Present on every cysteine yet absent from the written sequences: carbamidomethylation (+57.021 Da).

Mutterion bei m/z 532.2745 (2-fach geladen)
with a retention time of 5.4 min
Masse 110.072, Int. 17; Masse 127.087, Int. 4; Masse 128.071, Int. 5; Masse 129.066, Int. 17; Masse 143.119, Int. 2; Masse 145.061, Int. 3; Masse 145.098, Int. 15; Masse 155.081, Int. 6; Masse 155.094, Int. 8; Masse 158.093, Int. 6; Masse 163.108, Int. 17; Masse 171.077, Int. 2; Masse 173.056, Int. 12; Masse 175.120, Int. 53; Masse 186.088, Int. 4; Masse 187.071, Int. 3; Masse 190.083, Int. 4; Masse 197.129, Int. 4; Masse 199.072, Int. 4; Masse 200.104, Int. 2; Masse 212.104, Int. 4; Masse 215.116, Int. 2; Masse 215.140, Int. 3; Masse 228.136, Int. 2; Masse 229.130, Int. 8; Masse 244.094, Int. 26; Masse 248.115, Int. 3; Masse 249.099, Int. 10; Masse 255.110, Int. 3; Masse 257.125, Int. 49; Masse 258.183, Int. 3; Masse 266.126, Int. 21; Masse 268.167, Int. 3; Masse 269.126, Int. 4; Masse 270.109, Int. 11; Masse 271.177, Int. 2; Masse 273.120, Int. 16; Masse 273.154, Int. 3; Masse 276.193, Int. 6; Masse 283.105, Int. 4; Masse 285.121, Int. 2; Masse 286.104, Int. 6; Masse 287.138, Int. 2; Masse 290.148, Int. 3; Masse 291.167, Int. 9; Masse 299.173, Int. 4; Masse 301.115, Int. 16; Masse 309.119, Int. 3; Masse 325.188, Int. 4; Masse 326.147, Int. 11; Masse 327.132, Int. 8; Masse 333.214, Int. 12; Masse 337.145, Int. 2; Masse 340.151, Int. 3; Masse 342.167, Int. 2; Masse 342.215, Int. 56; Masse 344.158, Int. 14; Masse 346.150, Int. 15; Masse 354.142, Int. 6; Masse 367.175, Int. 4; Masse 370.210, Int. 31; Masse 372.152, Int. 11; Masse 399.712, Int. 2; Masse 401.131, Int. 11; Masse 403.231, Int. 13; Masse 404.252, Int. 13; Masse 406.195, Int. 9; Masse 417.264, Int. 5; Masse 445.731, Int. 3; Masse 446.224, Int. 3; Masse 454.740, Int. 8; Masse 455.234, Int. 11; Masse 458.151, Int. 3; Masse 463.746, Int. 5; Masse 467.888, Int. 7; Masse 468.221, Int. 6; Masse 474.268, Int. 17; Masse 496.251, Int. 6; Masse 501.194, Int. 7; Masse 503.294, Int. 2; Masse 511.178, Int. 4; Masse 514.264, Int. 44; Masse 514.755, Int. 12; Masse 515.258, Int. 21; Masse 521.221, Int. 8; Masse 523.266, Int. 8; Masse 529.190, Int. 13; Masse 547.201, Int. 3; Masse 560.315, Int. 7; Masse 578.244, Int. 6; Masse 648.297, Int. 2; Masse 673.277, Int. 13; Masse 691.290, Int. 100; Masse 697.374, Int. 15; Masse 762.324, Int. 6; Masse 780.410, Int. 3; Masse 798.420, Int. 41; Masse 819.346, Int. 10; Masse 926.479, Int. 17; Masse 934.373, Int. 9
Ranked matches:
1) HQTHGSQLR [99%]
Mods: none
Intensity explained: 24%
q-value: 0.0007
Peak annotations:
y1 175.12
y4 503.29
y5 560.32
y6 697.37
y7 798.42
y7 2+ 399.71
y8 926.48
y8 2+ 463.75
b2 266.13
b3 367.18
b6 648.30
y1-NH3 158.09
y2-NH3 271.18
y7-H2O 780.41
y8-H2O 2+ 454.74
y8-NH3 2+ 455.23
b2-H2O 248.12
b2-NH3 249.10
precursor-H2O 2+ 523.27
int GSQ-H2O 255.11
int GSQ 273.12
immonium H 110.07

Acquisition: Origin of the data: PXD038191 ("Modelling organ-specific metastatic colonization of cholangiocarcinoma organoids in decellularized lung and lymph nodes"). The material is from Homo sapiens. Sample details: material: decellularized lung tissue. Digestion enzyme: trypsin. The fragmentation method was HCD, and the measurements were made on Orbitrap Fusion Lumos.